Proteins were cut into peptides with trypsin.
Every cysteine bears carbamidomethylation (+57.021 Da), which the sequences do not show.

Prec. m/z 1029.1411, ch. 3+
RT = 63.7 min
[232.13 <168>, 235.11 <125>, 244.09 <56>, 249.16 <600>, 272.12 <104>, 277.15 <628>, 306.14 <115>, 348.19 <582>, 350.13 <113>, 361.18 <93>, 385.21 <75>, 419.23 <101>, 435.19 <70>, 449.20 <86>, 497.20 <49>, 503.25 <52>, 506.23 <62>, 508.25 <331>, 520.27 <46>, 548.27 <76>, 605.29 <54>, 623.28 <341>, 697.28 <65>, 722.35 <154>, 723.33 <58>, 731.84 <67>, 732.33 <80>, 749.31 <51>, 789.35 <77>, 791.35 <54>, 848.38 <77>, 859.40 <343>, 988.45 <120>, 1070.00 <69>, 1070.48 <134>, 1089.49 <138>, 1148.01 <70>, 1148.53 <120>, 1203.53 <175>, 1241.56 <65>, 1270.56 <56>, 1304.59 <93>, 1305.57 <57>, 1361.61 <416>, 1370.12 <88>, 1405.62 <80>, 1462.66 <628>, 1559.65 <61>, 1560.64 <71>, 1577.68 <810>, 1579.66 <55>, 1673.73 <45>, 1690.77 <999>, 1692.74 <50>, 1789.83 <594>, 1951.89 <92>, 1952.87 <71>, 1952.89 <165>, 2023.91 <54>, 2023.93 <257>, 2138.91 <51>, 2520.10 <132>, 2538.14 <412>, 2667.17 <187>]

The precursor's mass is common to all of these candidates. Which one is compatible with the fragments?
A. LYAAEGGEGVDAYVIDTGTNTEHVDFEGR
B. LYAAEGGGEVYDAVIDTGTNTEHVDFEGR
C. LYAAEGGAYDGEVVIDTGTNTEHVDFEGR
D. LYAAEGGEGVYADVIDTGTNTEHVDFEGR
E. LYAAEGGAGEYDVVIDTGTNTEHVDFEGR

Answer: A (LYAAEGGEGVDAYVIDTGTNTEHVDFEGR).

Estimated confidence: confident, 99%
Interpreted peaks: internal-YA 235.11, internal-EGG 244.09, a2 249.16, internal-AAE 272.12, b2 277.15, internal-YAA 306.14, b3 348.19, internal-DAY 350.13, y3 361.18, b4 419.23, internal-YAAE 435.19, internal-VDAY 449.20, y4 508.25, a5 520.27, b5 548.27, b6 605.29, y5 623.28, y6 722.35, y13²⁺ 731.84, y14²⁺ 789.35, b8 791.35, b9 848.38, y7 859.40, y8 988.45, y19²⁺ 1070.00, y9 1089.49, y21²⁺ 1148.01, y10 1203.53, y11 1304.59, y12 1361.61, y13 1462.66, y14-H2O 1559.65, y14-NH3 1560.64, y14 1577.68, y15-NH3 1673.73, y15 1690.77, y16 1789.83, y17 1952.89, y18 2023.93, y24-H2O 2520.10, y24 2538.14, y25 2667.17